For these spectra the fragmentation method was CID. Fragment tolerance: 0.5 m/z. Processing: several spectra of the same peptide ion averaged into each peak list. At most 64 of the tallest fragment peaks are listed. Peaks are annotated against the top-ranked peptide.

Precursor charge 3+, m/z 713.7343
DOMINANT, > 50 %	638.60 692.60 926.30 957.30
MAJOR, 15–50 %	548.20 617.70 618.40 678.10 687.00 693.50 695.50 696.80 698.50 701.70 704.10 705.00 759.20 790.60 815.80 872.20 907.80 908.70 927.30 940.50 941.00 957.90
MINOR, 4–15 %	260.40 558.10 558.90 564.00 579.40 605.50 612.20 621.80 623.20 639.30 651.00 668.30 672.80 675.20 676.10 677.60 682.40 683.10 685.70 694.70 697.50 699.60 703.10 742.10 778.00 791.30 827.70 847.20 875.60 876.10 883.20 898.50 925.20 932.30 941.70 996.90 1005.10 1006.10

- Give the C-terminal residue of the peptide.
  Lysine, written K.

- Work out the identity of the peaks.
  y5 (623.20); y11 2+ (678.10); y12 2+ +K (742.10); y13 2+ +M(ox) (815.80); y14 2+ +L (872.20); y15 2+ +A (907.80); y16 2+ +V (957.30); y16 3+ (638.60); b12 2+ (701.70); b13 2+ +D (759.20); b15 2+ +AY (876.10); b16 2+ +E (940.50); b6-H2O (639.30); b12-H2O 2+ (692.60)

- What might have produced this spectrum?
  LIVALM(ox)KPSRLYDAYELK
Estimated probability: 99%
Competing matches: nothing close